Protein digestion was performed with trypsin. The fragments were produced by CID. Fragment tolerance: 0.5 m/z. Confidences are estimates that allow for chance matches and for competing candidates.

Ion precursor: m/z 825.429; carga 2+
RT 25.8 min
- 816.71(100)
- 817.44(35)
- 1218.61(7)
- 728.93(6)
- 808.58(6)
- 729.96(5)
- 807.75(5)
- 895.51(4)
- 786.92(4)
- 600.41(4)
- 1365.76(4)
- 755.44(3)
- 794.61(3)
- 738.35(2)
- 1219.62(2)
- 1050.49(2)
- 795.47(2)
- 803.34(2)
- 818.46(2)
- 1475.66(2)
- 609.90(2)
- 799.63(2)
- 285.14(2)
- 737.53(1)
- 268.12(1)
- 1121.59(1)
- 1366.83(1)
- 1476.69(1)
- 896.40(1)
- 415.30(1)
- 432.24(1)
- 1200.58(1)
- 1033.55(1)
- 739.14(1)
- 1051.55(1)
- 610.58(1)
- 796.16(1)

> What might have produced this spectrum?
QRFPPETGHPSLQR
Confidence in the match: confident, 99%

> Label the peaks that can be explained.
600.41 -> y(5); 738.35 -> b(6)-NH3; 755.44 -> b(6); 794.61 -> y(7); 816.71 -> p-H2O 2+; 1050.49 -> b(9); 1051.55 -> b(9) isotope; 1218.61 -> y(11); 1219.62 -> y(11) isotope; 1365.76 -> y(12); 1366.83 -> y(12) isotope

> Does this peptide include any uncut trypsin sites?
1 found, after R2.

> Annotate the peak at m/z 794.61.
Identity of m/z 794.61: y(7) - the last 7 residues (GHPSLQR), charge 1+.

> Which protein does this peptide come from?
Isthmin-1 (Ism1, A2ATD1), residues 74 to 87.

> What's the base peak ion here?
Assignment for m/z 816.71: p-H2O 2+, i.e. the whole peptide after loss of water.